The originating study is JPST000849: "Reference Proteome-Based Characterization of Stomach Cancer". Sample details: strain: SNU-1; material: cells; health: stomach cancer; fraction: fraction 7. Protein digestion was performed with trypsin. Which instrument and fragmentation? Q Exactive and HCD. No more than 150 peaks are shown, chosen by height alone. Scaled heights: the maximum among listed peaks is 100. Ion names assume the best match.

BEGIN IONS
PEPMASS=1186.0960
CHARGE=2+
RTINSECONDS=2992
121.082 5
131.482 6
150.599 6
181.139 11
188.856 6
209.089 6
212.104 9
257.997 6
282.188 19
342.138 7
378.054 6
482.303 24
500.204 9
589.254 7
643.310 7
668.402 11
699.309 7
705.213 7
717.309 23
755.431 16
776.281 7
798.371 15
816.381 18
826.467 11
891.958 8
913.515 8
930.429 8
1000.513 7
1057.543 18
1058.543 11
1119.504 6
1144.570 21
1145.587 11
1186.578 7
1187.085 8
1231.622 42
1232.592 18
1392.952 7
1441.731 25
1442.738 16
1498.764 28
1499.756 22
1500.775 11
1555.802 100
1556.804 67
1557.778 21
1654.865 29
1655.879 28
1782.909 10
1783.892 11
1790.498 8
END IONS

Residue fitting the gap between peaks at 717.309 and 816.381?
A residue mass of 99.068, that of valine (V), matches the observed gap of 99.072.

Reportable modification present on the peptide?
Modified: yes (a heavy SILAC label on R27).

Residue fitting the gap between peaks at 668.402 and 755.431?
Gap of 87.029 observed, consistent with residue mass 87.032 for serine (S).

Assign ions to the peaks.
y1 at 181.139, y2 at 282.188, y4 at 482.303, y6 at 668.402, y7 at 755.431, y8 at 826.467, y9 at 913.515, y10 at 1000.513, y11 at 1057.543, y12 at 1144.570, y13 at 1231.622, y15 at 1441.731, y16 at 1498.764, y17 at 1555.802, y18 at 1654.865, y19 at 1782.909, y19^2+ at 891.958, b8 at 589.254, b9 at 717.309, b10 at 816.381, b12 at 930.429, b3-H2O at 212.104, b7-H2O at 500.204, b9-H2O at 699.309, b10-H2O at 798.371, y11 iso1 at 1058.543, y15 iso1 at 1442.738, y16 iso1 at 1499.756, y17 iso1 at 1556.804, y18 iso1 at 1655.879

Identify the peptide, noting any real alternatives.
ASASGSGAQVGGPISSGSSASSVTVTR(+6)
Confidence: 99%

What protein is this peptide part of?
Prelamin-A/C (LMNA, P02545), residues 598 to 624.

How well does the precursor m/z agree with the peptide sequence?
theoretical_mz=1186.0932; error=+2.4 ppm.